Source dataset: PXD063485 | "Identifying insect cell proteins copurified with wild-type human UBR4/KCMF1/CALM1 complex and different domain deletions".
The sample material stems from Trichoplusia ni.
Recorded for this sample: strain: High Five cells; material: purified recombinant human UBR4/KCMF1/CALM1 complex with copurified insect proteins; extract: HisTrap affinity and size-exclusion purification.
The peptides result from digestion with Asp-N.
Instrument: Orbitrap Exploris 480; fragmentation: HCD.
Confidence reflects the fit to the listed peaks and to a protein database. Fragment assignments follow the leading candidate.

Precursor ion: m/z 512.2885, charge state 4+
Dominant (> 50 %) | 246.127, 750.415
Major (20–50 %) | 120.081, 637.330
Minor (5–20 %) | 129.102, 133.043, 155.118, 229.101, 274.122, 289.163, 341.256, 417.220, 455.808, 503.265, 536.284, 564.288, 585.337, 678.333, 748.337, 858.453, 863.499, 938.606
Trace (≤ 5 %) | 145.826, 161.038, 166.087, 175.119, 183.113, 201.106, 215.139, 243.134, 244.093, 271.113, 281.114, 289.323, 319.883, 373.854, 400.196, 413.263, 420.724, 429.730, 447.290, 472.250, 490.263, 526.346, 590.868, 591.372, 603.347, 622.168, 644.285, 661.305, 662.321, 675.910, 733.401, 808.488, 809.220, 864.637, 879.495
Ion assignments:
ion	m/z
y1	175.119
y2	289.163
y3	417.220
y4	564.288
y5	678.333
b3	341.256
b7++	413.263
b8	938.606
b9++	526.346
b10++	590.868
b15++	879.495
y3-NH3	400.196
y5-NH3	661.305
y6-NH3	748.337
b7-NH3	808.488
b12-H2O++	675.910
imm. F	120.081
b10++ iso1	591.372
First choice: KIVKLNELLETSNFQNR
Confidence: 0.99
PTMs: none
Chemical formula: C90H152N26O28
Monoisotopic mass: 2045.1269 Da
Precursor error: -1.0 ppm
Explained intensity: 25%
Cleavages seen: 10 of 16
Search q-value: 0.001
Protein: Proteasome activator complex subunit 3 isoform X1 (LOC113498463, A0A7E5W0X8)
Location: 36-52
Organism: Trichoplusia ni
Precursor neutral mass: 2045.125 Da
Cleavage: one end was not made by the enzyme